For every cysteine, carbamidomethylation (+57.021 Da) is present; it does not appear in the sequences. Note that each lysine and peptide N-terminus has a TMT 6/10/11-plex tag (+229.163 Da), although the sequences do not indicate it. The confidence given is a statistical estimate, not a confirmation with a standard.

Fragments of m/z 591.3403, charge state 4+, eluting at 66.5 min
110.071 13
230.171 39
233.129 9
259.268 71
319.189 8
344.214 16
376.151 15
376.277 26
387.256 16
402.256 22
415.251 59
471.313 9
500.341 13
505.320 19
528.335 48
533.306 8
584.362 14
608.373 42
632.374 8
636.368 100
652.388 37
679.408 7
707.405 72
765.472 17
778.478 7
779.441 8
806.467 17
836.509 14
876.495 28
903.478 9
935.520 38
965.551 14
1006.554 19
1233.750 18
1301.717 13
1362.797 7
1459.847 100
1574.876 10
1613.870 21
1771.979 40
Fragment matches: 533.306 is y5, 632.374 is y6 +V, 779.441 is y7 +F, 876.495 is y8 +P, 1233.750 is y9 +K, 1362.797 is y10 +E, 1459.847 is y11 +P, 1574.876 is y12 +D, 344.214 is b1 +N, 415.251 is b2 +A, 528.335 is b3 +I, 903.478 is b6 +PYD, 608.373 is y9-H2O 2+, 387.256 is a2, 500.341 is a3, 376.151 is internal PYD, 584.362 is internal PEK, 230.171 is intact tag
Possible peptides:
  NAIPYDPEKPFVTSGIR: good, 90%
PTMs: only the fixed ones; Monoisotopic mass: 2361.3098 Da; Cleavages seen: 11 of 16; From protein: Serine hydroxymethyltransferase (glyA, P39148); Organism: Bacillus subtilis; Order not fixed by the main ion series: P4-Y5, T13-R17

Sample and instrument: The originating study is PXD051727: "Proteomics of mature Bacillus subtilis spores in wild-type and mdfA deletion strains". The sample was prepared from Bacillus subtilis PY79. Spores lysed in 8 M urea, reduced with TCEP, alkylated with chloroacetamide, digested with LysC and trypsin, C18 desalted, TMT10plex labelled, high-pH reversed-phase fractionated into 8 fractions; nano-UPLC C18 with Orbitrap Fusion Lumos HCD data-dependent acquisition. Sample details: strain: PY79; material: mature spores; extract: high pH reversed-phase peptide fraction; fraction: 5. The protease used was trypsin.